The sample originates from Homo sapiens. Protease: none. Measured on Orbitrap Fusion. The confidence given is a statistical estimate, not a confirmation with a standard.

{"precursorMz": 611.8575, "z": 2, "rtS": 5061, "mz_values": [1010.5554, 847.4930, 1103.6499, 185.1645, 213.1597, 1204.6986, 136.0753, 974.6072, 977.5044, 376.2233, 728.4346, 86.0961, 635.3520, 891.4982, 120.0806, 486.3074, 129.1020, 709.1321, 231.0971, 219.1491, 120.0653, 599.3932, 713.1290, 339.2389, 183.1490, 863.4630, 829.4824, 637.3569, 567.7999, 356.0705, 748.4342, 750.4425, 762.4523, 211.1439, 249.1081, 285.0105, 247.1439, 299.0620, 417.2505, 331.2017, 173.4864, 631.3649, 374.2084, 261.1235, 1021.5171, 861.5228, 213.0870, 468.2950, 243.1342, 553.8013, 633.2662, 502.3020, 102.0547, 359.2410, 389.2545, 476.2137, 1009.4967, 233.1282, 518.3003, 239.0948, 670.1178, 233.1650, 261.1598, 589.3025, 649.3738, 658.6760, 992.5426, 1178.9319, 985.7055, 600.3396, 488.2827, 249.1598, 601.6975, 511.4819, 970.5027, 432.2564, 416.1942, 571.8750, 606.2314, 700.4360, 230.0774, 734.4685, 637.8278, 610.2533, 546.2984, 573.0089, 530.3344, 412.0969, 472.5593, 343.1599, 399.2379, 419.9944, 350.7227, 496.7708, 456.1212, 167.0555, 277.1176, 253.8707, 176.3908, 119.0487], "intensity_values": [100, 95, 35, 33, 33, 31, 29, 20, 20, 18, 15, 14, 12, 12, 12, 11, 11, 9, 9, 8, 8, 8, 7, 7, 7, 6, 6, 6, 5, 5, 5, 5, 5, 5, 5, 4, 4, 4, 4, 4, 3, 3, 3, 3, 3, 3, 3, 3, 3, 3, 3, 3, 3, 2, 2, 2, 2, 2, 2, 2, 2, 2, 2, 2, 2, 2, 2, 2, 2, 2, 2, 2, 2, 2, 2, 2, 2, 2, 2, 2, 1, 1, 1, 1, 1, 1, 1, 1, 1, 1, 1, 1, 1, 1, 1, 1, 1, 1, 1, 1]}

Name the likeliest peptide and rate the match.
VLYPIKFIET (0.99)

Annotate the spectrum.
* 86.0961 = immonium L/I
* 102.0547 = y1-18
* 120.0653 = y1
* 120.0806 = immonium F
* 136.0753 = immonium Y
* 183.1490 = int. PI-28
* 185.1645 = a2
* 211.1439 = int. PI
* 213.1597 = b2
* 231.0971 = y2-18
* 233.1282 = int. YP-28
* 233.1650 = int. FI-28
* 243.1342 = int. IE
* 249.1081 = y2
* 261.1235 = int. YP
* 261.1598 = int. FI
* 339.2389 = int. PIK
* 374.2084 = int. LYP
* 376.2233 = b3
* 389.2545 = int. IKF
* 486.3074 = int. PIKF
* 496.7708 = y8-18(2+)
* 502.3020 = int. YPIK
* 518.3003 = int. KFIE
* 599.3932 = int. PIKFI
* 637.3569 = y5
* 728.4346 = int. PIKFIE
* 750.4425 = y6
* 829.4824 = y7-18
* 847.4930 = y7
* 861.5228 = b7
* 974.6072 = b8
* 992.5426 = y8-18
* 1010.5554 = y8
* 1103.6499 = b9
Likely co-fragmented peptide: FVNDIFERIA (2+), giving b2 247.1439, y3 359.2410, b4 476.2137, y4 488.2827, b5 589.3025, y5 635.3520, y6 748.4342, y7 863.4630, y8 977.5044, b8 1021.5171